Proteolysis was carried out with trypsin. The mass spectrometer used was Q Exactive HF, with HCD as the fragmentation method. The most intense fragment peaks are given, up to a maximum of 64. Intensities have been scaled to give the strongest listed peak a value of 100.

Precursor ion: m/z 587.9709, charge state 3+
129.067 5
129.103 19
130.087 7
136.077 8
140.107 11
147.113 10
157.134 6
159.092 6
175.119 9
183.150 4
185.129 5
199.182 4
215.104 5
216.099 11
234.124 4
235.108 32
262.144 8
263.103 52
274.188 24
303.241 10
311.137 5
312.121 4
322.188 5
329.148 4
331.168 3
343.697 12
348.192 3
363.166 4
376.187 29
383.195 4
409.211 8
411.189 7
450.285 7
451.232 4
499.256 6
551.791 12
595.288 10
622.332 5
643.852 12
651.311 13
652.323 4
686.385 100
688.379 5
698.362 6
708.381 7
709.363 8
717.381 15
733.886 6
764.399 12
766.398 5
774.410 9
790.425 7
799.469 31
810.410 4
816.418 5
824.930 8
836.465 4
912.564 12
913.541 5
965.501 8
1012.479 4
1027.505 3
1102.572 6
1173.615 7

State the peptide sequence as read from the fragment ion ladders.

Precursor m/z = 587.9709, charge = 3+, neutral mass = 1760.891 Da.

y fragments, read from the C-terminus, starting with one water and one proton (19.018):
y1 147.113: +128.095 = K
y2 262.144: +115.031 = D
y3 409.211: +147.067 = F
y4 595.288: +186.077 = W
y5 708.381: +113.093 = L/I
y6 836.465: +128.084 = K
y7 965.501: +129.036 = E
y8 1102.572: +137.071 = H
y9 1173.615: +71.043 = A
Delta mass, final y ion to intact peptide (MH+): 588.28 = an unread stretch

b ladder as read from the N-terminus, with a proton (1.007) as the base:
b2 215.104: +214.097 = a gap that may be D + V (this step gives no order)
b3 329.148: +114.044 = N

Given the precursor mass, the b ion at 329.148 and the y ion at 1173.615 break bonds that are 260.14 apart: a gap that may be F + L/I (this step gives no order)

What the steps support is <gap 214.097>N<gap 260.14>AHEKLWFDK; they leave the rest open. Mass does not tell L from I, so L stands for either.

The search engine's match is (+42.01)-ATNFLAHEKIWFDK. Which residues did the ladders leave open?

214.097 = (+42.01)-AT (calculated 214.095)
260.14 = FL (calculated 260.152)
Its calculated mass is 1760.889 Da, and the precursor gives 1760.891.

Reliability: 0.99
Interpreted peaks: 129.103 -> y1-H2O+, 717.381 -> y11++, 643.852 -> y10++, 551.791 -> y8++, 595.288 -> y4+, 147.113 -> y1+, 774.410 -> y12++, 824.930 -> y13++, 262.144 -> y2+, 409.211 -> y3+, 965.501 -> y7+, 1173.615 -> y9+, 130.087 -> y1-NH3+, 708.381 -> y5+, 1102.572 -> y8+, 159.092 -> imm. W, 311.137 -> b3-H2O+, 816.418 -> y13-NH3++, 322.188 -> LAH internal, 215.104 -> b2+, 836.465 -> y6+, 312.121 -> b3-NH3+, 451.232 -> LAHE internal, 329.148 -> b3+, 363.166 -> TNF internal